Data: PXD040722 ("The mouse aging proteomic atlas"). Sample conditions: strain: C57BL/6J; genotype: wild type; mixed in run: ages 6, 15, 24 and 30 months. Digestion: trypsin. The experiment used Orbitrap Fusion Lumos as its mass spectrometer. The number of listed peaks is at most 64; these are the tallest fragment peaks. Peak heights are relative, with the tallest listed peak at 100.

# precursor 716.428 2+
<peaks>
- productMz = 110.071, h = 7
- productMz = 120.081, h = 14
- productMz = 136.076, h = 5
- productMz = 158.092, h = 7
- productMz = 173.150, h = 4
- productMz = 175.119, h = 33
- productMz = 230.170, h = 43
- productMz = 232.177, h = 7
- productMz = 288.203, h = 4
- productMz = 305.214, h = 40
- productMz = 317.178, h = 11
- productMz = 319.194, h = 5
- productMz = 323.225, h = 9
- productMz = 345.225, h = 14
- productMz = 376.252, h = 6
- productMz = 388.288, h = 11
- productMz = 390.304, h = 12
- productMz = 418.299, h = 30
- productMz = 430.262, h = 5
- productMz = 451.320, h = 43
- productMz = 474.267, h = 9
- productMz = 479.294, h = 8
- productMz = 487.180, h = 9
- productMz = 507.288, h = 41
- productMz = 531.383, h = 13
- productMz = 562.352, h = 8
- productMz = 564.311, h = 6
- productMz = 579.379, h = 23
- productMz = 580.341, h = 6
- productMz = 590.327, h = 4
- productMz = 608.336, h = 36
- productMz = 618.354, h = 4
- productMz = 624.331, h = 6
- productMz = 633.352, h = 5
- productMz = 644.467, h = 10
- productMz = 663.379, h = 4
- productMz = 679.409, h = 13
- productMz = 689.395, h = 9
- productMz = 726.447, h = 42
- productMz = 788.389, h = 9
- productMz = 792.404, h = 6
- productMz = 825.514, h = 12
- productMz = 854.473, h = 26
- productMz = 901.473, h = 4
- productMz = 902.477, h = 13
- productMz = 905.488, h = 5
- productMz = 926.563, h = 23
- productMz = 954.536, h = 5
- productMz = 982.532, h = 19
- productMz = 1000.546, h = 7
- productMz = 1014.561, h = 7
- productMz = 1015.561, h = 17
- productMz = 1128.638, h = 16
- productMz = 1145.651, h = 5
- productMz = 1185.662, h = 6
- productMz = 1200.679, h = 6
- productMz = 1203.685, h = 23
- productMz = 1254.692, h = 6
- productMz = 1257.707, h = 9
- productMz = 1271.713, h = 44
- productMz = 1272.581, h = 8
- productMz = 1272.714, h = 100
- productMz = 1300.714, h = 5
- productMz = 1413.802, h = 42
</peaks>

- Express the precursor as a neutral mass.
  The expression (m/z − 1.00728) × 2 evaluates to 1430.841 Da.

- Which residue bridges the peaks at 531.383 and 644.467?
  They sit 113.084 apart, and that matches leucine or isoleucine (L/I) (residue mass 113.084).

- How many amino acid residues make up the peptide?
  10 amino acid residues.

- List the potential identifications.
  (+304.21)-LLLGQEEGLR [0.99]

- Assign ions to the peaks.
  m/z 158.09: y1-17
m/z 175.12: y1
m/z 288.20: y2
m/z 305.21: tag ion
m/z 345.23: y3
m/z 390.30: a1
m/z 418.30: b1
m/z 474.27: y4
m/z 531.38: b2
m/z 644.47: b3
m/z 788.39: y7
m/z 901.47: y8
m/z 1014.56: y9

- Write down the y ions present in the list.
  y1, y2, y3, y4, y7, y8 and y9.